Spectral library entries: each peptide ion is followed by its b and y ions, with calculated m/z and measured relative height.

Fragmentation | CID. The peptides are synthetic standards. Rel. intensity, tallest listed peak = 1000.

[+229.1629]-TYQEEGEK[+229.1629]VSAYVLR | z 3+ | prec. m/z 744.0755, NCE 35
675.901|1000 y10 2+
972.012|930 b13 2+
922.478|890 b12 2+
1028.554|870 b14 2+
582.869|610 y8 2+
950.504|550 y14 2+
712.377|510 b8 2+
880.425|380 b5
708.404|300 y6
761.911|300 b9 2+
805.427|280 b10 2+
840.946|280 b11 2+
751.382|240 b4
622.340|220 b3
807.472|190 y7
1066.489|190 b7
494.281|120 b2
331.218|110 b1
804.943|110 y12 2+
868.973|90 y13 2+
550.335|70 y4
621.372|60 y5
647.390|60 y9 2+
937.446|60 b6
1350.794|40 y10
288.203|30 y2
387.271|30 y3
1164.730|30 y8
1479.837|20 y11
1900.001|20 y14
1522.815|10 b9

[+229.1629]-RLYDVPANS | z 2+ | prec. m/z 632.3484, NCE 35
579.827|1000 b8 2+
389.226|850 b4 2+
602.278|780 y6
777.446|570 b4
487.251|520 y5
388.183|330 y4
876.514|310 b5
878.425|240 y8
765.341|130 y7
438.761|120 b5 2+
522.806|80 b7 2+
220.093|70 y2
386.271|50 b1
499.355|40 b2
662.419|40 b3
291.130|20 y3
1044.604|20 b7

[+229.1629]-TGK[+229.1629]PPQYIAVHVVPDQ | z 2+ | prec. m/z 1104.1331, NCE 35
925.059|1000 b13 2+
875.524|700 b12 2+
825.990|560 b11 2+
757.461|350 b10 2+
1031.099|300 b15 2+
707.927|130 b9 2+
1513.914|120 b10
745.497|100 b3
672.408|40 b8 2+
694.352|40 y6
1414.846|40 b9
1462.769|40 y13
910.517|30 y14 2+
1343.809|30 b8
458.225|20 y4
1750.042|20 b12
973.585|10 b14 2+
1230.725|10 b7

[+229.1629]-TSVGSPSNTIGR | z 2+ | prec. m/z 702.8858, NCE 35
661.372|1000 b5
888.453|960 y9
1074.554|660 y11
744.400|650 y7
418.250|410 b2
517.318|400 b3
987.522|360 y10
574.340|340 b4
331.218|270 b1
1230.653|250 b11
1060.547|230 b9
831.432|220 y8
959.500|180 b8
845.457|140 b7
1173.631|110 b10
345.224|100 y3
446.272|90 y4
647.347|90 y6
560.315|80 y5
232.140|40 y2
416.220|40 y8 2+
444.730|40 y9 2+
372.704|30 y7 2+
537.781|30 y11 2+
758.425|20 b6
324.177|10 y6 2+

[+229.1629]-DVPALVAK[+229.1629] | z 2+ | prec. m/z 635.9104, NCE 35
827.555|1000 y6
444.266|490 b2
345.197|440 b1
447.313|220 y2
926.624|140 y7
546.381|130 y3
824.508|130 b6
376.276|110 y1
725.440|110 b5
612.355|70 b4
659.465|70 y4
895.545|70 b7
730.502|40 y5
541.318|30 b3

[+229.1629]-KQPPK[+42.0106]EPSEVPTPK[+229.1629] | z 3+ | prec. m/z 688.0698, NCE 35
696.390|1000 b10 2+
671.429|930 y4
788.943|300 y12 2+
542.316|280 y8 2+
646.856|210 b9 2+
486.324|170 b2
490.292|150 b6 2+
770.497|120 y5
473.328|110 y2
979.577|110 b6
336.218|70 y4 2+
376.276|70 y1
680.429|70 b4
795.440|70 b12 2+
583.377|60 b3
899.540|60 y6
606.837|50 y9 2+
1083.625|50 y8
1391.773|40 b10
385.752|30 y5 2+
574.376|30 y3
582.335|30 b8 2+
744.917|30 b11 2+
843.967|30 b13 2+
850.535|30 b5
425.771|20 b5 2+
852.972|10 y13 2+
986.572|10 y7

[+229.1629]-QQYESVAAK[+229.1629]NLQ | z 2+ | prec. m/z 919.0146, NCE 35
789.438|1000 b10 2+
845.980|770 b11 2+
732.417|400 b9 2+
873.536|300 y6
778.393|280 b4
802.498|220 y5
1059.636|220 y8
1035.531|200 b7
865.425|180 b5
731.461|160 y4
964.494|160 b6
486.287|140 b2
1188.679|140 y9
1106.568|120 b8
358.229|110 b1
1351.742|110 y10
649.351|100 b3
1479.800|90 y11
972.604|70 y7
1463.826|40 b9
486.806|30 y7 2+
740.404|30 y11 2+
530.322|20 y8 2+
676.375|20 y10 2+
1577.869|10 b10

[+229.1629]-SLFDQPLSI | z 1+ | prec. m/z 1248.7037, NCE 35
692.382|1000 b4
820.440|740 b5
1030.577|270 b7
1117.609|270 b8
577.355|80 b3
917.493|70 b6
430.286|50 b2
429.271|10 y4
819.425|10 y7
932.509|10 y8

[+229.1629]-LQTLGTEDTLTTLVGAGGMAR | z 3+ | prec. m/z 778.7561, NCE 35
619.298|1000 y7
718.366|635 y8
491.239|461 y5
562.277|423 y6
434.218|289 y4
377.197|135 y3
742.466|135 b5
746.377|135 y15 2+
831.451|135 y9
685.445|115 b4
932.498|115 y10
1033.546|77 y11
1301.715|77 b10
1402.763|77 b11
572.361|58 b3
681.856|58 y14 2+
843.514|58 b6
972.556|58 b7
343.254|38 b1
359.687|38 y8 2+
471.313|38 b2
624.342|38 y13 2+
796.901|38 y16 2+
1188.631|38 b9
246.156|19 y2
517.277|19 y11 2+
825.412|19 y17 2+
1087.583|19 b8

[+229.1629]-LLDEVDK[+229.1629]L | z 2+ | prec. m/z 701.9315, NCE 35
571.365|1000 b3
489.360|400 y2
914.503|340 b6
832.498|240 y5
636.384|200 b7 2+
343.254|140 b1
947.525|100 y6
1060.609|100 y7
456.338|60 b2
604.387|50 y3
799.476|40 b5
474.266|10 y6 2+

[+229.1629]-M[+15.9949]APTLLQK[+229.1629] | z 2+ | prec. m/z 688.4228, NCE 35
928.603|1000 y6
999.640|550 y7
377.206|460 b1
448.243|430 b2
1000.570|320 b7
376.276|310 y1
504.334|270 y2
617.418|190 y3
872.511|190 b6
730.502|120 y4
759.427|120 b5
646.343|50 b4
831.550|50 y5
464.805|20 y6 2+
545.295|20 b3

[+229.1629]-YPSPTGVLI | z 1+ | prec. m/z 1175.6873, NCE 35
931.509|1000 b7
1044.593|900 b8
783.461|890 y8
832.440|300 b6
599.376|290 y6
577.318|260 b3
393.234|190 b1
775.419|150 b5
490.286|30 b2
686.408|20 y7

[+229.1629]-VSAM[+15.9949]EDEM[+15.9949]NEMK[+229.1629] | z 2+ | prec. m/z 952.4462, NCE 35
878.413|1000 b6
1026.480|714 y6
507.316|428 y2
376.276|357 y1
329.239|286 b1
897.437|286 y5
1141.507|286 y7
763.386|214 b5
1575.654|214 y11
416.271|143 b2
487.308|143 b3
636.359|143 y3
750.402|143 y4
1007.455|143 b7
1270.549|143 y8
1397.576|143 b10
1528.617|143 b11
634.343|71 b4
1417.585|71 y9